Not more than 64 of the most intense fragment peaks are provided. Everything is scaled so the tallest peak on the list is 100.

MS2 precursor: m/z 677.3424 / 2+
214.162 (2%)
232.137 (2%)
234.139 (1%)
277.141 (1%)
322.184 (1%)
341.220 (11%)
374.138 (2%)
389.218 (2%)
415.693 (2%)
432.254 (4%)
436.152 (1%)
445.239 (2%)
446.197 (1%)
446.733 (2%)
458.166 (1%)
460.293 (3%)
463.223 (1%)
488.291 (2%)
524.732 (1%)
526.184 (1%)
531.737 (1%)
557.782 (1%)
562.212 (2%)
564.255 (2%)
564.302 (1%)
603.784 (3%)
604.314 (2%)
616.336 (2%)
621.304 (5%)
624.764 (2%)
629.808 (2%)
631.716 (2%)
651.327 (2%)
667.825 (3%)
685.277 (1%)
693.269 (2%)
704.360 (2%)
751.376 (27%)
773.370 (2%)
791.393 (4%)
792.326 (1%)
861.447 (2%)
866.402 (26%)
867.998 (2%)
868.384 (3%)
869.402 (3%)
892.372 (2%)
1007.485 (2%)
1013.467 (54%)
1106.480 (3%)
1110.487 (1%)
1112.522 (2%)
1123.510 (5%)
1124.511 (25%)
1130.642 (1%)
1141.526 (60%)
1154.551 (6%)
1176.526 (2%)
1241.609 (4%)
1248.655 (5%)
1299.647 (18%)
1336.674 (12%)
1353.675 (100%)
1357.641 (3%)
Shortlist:
* LVQFDTSMK(lac)GR - 90%
Chemical formula: C58H96N16O19S; Calculated mass: 1352.6758 Da; Matched intensity: 72%; Backbone bonds with an ion: 8 of 10; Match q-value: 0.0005; Protein match: Mitochondrial amidoxime reducing component 2 (Mtarc2, Q922Q1); Order taken from the database: L1-V2, G10-R11
Annotation: p+ (1353.675), y9+ (1141.526), y8+ (1013.467), y6+ (751.376), y7+ (866.402), y9-NH3+ (1124.511), b3+ (341.220), y9-H2O+ (1123.510), y3+ (432.254), b7+ (791.393), a4+ (460.293), b7-H2O+ (773.370), b6+ (704.360), b4+ (488.291), y2+ (232.137)

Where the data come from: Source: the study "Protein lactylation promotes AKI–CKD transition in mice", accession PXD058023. The specimen is from Mus musculus. Experimental condition: material: kidney. The protein sample was treated with trypsin for digestion. Instrument used: timsTOF Pro. Fragments with a clear isotope pattern were recalculated as singly charged ions.